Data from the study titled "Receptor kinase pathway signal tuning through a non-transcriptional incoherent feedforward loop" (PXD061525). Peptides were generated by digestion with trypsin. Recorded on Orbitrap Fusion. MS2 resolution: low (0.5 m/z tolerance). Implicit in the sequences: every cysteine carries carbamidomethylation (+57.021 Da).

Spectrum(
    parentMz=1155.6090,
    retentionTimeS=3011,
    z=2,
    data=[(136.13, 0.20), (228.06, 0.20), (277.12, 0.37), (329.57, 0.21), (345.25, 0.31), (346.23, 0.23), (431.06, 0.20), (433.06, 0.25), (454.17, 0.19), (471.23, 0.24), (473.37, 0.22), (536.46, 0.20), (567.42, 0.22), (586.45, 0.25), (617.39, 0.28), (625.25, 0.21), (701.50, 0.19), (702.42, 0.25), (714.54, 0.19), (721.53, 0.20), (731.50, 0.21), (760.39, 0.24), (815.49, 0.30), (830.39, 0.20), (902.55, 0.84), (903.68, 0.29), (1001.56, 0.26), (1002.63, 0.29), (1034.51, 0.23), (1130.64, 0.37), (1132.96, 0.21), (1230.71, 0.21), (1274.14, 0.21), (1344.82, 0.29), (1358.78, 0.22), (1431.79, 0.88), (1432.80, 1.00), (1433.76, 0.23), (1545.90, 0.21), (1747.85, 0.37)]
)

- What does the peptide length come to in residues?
  21 amino acid residues.

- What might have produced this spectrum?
  1. YLSSLTTISDVEVSNDLQVVK - 99%

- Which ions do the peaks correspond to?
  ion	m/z
y3	345.25
y4	473.37
y5	586.45
y6	701.50
y7	815.49
y8	902.55
y9	1001.56
y10	1130.64
y12	1344.82
y13	1431.79
b2	277.12
a5	536.46
y8 isotope	903.68